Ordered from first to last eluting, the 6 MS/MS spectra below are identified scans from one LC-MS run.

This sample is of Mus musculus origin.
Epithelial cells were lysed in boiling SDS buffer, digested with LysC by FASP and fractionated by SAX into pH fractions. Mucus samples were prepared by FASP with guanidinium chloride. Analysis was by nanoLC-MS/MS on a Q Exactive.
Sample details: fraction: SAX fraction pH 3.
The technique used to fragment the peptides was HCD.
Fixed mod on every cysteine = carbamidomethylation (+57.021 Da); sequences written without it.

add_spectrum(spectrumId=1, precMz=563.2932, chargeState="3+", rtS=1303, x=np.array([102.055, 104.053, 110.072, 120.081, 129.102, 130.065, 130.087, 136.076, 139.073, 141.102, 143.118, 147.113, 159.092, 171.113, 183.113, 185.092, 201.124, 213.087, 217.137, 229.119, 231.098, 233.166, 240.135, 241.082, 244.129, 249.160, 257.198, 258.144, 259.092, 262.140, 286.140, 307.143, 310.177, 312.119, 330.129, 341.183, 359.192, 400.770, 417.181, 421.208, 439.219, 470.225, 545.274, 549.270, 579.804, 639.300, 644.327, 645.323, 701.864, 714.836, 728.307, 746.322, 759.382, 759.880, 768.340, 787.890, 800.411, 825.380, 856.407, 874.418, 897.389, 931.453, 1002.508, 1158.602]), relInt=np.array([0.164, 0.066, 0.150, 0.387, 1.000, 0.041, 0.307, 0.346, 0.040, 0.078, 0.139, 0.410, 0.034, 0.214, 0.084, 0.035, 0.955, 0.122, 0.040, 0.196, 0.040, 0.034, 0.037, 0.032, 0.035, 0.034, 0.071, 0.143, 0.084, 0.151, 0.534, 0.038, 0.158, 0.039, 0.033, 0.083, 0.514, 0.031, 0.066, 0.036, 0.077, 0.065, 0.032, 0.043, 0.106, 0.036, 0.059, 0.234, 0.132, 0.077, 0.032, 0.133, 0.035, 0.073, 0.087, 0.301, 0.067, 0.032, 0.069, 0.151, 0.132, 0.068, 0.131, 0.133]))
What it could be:
- LGDIMGVKKEEEPDK, probability 0.99
Fragment matches: y_1-H2O (129.102), b_3 (286.140), y_3 (359.192), y_1 (147.113), y_1-NH3 (130.087), y_14 2+ (787.890), y_11 2+ (645.323), b_2 (171.113), imm(E) (102.055), y_2 (262.140), y_7 (874.418), a_3 (258.144), a_2 (143.118), y_10 (1158.602), y_6 (746.322), y_12 2+ (701.864), y_8 (1002.508), int PD (213.087), y_10 2+ (579.804), int EE (259.092), y_3-H2O (341.183), int KK (257.198), y_7-H2O (856.407), imm(M) (104.053), int GDIM (417.181), y_4-H2O (470.225), int EE-CO (231.098), y_13 2+ (759.382), y_2-H2O (244.129), int PD-CO (185.092), int EE-H2O (241.082), y_6-H2O (728.307)
Apparently also in the isolation window: DLEEAEEYK/2 at m/z 563.25, with b_2 (229.119), y_2 (310.177), y_3 (439.219), y_5 (639.300), y_6 (768.340), y_7 (897.389)

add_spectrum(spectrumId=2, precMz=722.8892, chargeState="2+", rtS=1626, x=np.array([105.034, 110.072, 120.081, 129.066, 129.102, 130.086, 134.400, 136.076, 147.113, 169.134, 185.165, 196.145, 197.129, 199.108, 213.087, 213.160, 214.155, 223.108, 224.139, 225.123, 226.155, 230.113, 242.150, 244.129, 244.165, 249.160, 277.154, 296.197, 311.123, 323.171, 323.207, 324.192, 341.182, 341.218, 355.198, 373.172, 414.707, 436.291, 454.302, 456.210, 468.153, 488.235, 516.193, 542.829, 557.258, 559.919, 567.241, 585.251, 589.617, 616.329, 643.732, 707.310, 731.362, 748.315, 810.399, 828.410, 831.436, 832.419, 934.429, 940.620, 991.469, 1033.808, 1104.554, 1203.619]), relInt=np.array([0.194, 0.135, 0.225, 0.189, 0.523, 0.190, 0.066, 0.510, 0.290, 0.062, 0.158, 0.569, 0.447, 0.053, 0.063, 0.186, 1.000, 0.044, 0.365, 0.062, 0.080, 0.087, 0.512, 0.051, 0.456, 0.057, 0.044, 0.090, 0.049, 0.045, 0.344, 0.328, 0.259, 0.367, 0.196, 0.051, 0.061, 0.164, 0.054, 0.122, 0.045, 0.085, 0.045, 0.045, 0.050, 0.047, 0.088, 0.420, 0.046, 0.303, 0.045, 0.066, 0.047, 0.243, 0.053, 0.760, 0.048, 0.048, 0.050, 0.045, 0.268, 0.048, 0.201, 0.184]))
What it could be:
- QIVLYPDKDEPK, probability 0.99
From protein: Apolipoprotein B-100 (Apob, E9Q414) | Protein positions: 140-151
Fragment matches: a_2 (214.155), y_7 (828.410), y_1-H2O (129.102), b_2 (242.150), imm(Y) (136.076), y_2 (244.165), int PDKDE (585.251), b_3 (341.218), b_2-H2O (224.139), b_3-H2O (323.207), b_3-NH3 (324.192), y_5 (616.329), y_1 (147.113), y_8 (991.469), int PDK (341.182), y_9 (1104.554), y_3-H2O (355.198), y_1-NH3 (130.086), int IV (213.160), y_10 (1203.619), b_4-H2O (436.291), int IV-CO (185.165), int PDKD (456.210), y_4 (488.235), y_2-H2O (226.155), int PD (213.087), b_2-NH3 (225.123), y_7 2+ (414.707), int LY-CO (249.160), b_4 (454.302), y_7-H2O (810.399), int KDE (373.172), int DK (244.129), y_6 (731.362), int LY (277.154)

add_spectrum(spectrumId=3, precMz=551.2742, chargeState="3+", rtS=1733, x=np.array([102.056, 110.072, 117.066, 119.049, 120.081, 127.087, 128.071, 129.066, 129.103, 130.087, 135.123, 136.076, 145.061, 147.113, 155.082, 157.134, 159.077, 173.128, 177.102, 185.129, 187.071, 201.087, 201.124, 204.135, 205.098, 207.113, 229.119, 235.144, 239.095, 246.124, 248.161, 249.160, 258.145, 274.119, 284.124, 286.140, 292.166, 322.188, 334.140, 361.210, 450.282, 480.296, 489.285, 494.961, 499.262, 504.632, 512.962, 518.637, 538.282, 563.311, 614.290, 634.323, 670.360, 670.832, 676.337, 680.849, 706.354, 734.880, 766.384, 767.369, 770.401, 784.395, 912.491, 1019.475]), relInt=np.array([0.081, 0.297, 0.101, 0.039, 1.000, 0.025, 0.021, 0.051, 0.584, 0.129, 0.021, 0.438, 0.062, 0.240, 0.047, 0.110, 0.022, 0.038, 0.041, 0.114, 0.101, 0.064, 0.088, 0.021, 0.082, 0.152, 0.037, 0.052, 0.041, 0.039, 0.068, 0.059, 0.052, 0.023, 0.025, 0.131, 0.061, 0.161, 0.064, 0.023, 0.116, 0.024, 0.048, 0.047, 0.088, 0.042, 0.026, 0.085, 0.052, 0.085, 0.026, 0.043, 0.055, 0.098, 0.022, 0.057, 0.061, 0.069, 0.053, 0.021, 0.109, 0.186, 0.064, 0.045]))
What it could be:
- GSFGEVYKGIDNHTK, probability 0.99
From protein: Serine/threonine-protein kinase 25 (Stk25, Q9Z2W1) | Protein positions: 29-43
Fragment matches: imm(F) (120.081), y_1-H2O (129.103), imm(Y) (136.076), imm(H) (110.072), y_1 (147.113), y_7 (784.395), int GEV (286.140), y_1-NH3 (130.087), a_2 (117.066), int GE (187.071), int EV-CO (201.124), y_4 (499.262), int FG (205.098), imm(E) (102.056), y_2 (248.161), y_8 (912.491), int FGE (334.140), b_2 (145.061), int YK (292.166), y_12 2+ (680.849), y_7-H2O (766.384), y_9 2+ (538.282), int FG-CO (177.102), int EV (229.119), y_5 (614.290), b_3-H2O (274.119), int GE-CO (159.077), y_7-NH3 (767.369)

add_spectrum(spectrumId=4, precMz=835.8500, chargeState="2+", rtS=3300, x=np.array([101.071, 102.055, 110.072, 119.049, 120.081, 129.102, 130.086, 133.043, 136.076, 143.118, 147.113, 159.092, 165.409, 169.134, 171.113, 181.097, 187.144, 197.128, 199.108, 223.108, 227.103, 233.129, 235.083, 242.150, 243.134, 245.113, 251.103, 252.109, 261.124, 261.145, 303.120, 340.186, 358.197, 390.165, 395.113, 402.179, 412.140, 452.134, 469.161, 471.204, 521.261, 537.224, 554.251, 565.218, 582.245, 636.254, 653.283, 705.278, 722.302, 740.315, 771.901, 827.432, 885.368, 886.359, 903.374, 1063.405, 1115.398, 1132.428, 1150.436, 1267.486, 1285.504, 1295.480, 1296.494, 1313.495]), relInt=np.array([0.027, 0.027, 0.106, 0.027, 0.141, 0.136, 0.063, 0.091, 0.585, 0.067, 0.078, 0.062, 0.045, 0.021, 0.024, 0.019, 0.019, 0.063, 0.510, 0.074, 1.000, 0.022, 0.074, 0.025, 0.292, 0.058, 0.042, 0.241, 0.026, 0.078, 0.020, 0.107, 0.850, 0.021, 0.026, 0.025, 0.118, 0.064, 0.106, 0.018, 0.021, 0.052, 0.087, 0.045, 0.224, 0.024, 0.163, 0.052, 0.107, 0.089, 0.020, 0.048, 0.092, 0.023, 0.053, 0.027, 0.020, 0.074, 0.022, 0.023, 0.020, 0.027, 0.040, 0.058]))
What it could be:
- NHCGIASYCSYPEI, probability 0.99
From protein: Cathepsin S (Ctss, O70370) | Protein positions: 327-340
Fragment matches: int PE (227.103), y_3 (358.197), imm(Y) (136.076), int PE-CO (199.108), y_2-H2O (243.134), b_2 (252.109), b_5 (582.245), b_6 (653.283), b_3 (412.140), y_3-H2O (340.186), b_7-H2O (722.302), b_4 (469.161), imm(H) (110.072), b_8-H2O (885.368), imm(C(cam)) (133.043), b_7 (740.315), a_5 (554.251), y_2 (261.145), b_2-NH3 (235.083), b_10-H2O (1132.428), int SY-CO (223.108), int GI-CO (143.118), b_4-NH3 (452.134), b_11 (1313.495), b_8 (903.374), b_5-NH3 (565.218), int SY (251.103), b_11-H2O 13C (1296.494), imm(E) (102.055), b_9 (1063.405), b_11-H2O (1295.480), int YP (261.124), b_3-NH3 (395.113), int GIA (242.150), int CGIA (402.179), int GI (171.113), b_6-NH3 (636.254), b_8-NH3 (886.359), b_10 (1150.436), int YP-CO (233.129), y_4 (521.261), int YPE (390.165), a_11 (1285.504)

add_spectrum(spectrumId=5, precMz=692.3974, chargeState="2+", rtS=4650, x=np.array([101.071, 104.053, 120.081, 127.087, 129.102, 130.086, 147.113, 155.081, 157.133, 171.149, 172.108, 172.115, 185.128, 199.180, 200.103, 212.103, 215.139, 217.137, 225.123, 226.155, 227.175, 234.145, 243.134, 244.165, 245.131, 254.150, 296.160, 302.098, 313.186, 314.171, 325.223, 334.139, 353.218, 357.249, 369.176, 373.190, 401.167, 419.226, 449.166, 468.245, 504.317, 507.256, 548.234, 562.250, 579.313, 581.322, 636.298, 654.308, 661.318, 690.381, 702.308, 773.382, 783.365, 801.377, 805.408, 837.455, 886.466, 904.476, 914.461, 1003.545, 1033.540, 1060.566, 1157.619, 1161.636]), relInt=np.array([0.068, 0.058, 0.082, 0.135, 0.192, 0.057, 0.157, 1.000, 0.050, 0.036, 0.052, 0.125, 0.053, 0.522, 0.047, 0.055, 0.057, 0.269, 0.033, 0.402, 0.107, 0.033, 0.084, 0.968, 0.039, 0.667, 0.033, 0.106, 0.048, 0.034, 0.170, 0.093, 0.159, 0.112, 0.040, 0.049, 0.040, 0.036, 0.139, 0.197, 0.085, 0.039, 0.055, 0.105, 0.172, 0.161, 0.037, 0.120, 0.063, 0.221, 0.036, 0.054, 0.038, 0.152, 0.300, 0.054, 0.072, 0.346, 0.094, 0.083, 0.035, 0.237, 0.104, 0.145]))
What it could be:
- IIPGVVDGEFLPK, probability 0.99
From protein: Pyrethroid hydrolase Ces2e (Ces2e, Q8BK48) | Protein positions: 309-321
Fragment matches: y_2 (244.165), int PGV (254.150), a_2 (199.180), y_2-H2O (226.155), y_8 (904.476), y_7 (805.408), y_10 (1060.566), y_6 (690.381), int PGVVD (468.245), y_1-H2O (129.102), y_11 2+ (579.313), int PGVV (353.218), y_1 (147.113), int DGEF (449.166), y_3 (357.249), b_2 (227.175), int DGE (302.098), y_11 (1157.619), int GEF (334.139), y_4 (504.317), y_9 (1003.545), imm(F) (120.081), y_8-H2O (886.466), y_1-NH3 (130.086), int VDGE (401.167), int VVD (314.171)

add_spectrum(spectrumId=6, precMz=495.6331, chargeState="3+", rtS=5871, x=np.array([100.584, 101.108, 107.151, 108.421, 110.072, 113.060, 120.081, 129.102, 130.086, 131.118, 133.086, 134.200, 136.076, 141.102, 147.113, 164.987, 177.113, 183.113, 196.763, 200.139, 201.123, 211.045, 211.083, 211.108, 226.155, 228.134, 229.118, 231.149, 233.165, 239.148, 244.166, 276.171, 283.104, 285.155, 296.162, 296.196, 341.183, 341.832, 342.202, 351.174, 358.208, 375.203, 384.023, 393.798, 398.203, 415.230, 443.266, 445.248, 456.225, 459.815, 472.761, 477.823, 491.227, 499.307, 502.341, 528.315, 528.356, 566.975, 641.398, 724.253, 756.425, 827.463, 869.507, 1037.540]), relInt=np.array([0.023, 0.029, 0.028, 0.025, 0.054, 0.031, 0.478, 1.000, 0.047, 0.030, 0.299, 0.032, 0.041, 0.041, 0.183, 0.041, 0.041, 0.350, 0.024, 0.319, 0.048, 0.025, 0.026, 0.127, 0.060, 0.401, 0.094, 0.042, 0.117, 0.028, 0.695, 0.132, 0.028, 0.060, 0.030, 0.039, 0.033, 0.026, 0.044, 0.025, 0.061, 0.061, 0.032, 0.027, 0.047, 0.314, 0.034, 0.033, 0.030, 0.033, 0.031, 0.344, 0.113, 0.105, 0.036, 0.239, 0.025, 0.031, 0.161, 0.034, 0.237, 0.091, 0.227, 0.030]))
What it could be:
- LNLFKLDLLGNPK, probability 0.99
From protein: Carboxylesterase 1D (Ces1d, Q8VCT4) | Protein positions: 300-312
Fragment matches: y_1-H2O (129.102), y_2 (244.166), imm(F) (120.081), b_2 (228.134), a_2 (200.139), y_4 (415.230), y_5 (528.315), y_7 (756.425), y_8 (869.507), y_1 (147.113), y_6 (641.398), int FK (276.171), b_2-NH3 (211.108), y_9 2+ (499.307), int LD (229.118), b_7-NH3 (827.463), int NLF (375.203), y_3 (358.208), y_2-H2O (226.155), int LGN (285.155), int LD-CO (201.123), y_4-NH3 (398.203), y_1-NH3 (130.086), int LDL (342.202), int LFKL (502.341), y_3-NH3 (341.183), imm(K) (101.108)